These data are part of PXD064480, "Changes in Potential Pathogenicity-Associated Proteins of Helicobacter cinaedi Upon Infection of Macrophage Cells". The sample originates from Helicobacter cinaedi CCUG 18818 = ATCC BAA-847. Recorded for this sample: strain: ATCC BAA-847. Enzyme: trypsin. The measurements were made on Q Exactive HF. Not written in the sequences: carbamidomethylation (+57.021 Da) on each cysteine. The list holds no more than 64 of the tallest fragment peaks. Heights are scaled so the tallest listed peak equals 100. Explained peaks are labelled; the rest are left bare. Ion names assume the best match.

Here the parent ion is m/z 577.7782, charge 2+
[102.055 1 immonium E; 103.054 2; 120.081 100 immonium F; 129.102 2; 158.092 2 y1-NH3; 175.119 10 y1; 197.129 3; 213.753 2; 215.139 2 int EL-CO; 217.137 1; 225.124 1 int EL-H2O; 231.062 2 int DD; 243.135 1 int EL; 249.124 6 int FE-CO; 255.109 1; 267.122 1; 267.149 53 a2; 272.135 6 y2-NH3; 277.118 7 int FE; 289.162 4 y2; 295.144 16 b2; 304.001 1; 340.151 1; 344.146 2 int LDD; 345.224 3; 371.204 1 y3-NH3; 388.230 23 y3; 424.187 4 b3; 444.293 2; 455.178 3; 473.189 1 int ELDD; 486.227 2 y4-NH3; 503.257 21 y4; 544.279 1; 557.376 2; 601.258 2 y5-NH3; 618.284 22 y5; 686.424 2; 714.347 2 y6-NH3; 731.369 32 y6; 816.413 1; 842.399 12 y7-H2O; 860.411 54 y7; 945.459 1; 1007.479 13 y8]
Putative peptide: FFELDDVNR
Confidence: secure, 99%
Modified residues: none; Chemical formula: C52H75N13O17; Share of listed intensity explained: 93%; Cleavages seen: 8 of 8; Source protein: Ribosomal protein S1 (rpsA, A0AAI8MLW1); Location: 180-188; Order not fixed by the main ion series: none